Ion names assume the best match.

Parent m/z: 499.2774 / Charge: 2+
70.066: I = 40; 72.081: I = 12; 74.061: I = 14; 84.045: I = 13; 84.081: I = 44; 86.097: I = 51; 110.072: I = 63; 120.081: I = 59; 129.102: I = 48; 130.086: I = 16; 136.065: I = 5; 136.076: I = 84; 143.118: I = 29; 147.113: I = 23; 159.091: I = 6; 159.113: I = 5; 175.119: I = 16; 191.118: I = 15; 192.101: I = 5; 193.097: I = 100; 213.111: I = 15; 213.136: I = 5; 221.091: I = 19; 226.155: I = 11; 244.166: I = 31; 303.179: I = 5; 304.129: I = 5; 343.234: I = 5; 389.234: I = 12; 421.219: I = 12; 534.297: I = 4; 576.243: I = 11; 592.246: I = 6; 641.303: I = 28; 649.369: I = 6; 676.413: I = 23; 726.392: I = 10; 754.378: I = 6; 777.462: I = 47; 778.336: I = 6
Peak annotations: 70.066 imm. P; 74.061 imm. T; 84.081 imm. K-NH3; 86.097 imm. L/I; 129.102 y1-H2O; 130.086 y1-NH3; 136.076 imm. Y; 147.113 y1; 193.097 a2; 221.091 b2; 226.155 y2-H2O; 244.166 y2; 304.129 b3-H2O; 389.234 y6²⁺; 421.219 internal TYR; 641.303 b5; 676.413 y5; 777.462 y6
Call: GYTYRIPK
P(correct): 99%
Other contenders: none found
Elemental formula: C47H72N12O12
Monoisotopic mass: 996.5393 Da
Error: +1.0 ppm
Share of listed intensity explained: 66%
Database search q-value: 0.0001
Measured neutral mass: 996.540 Da

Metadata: Organism of origin: Dreissena polymorpha. For digestion, trypsin was used. Instrument | Q Exactive HF.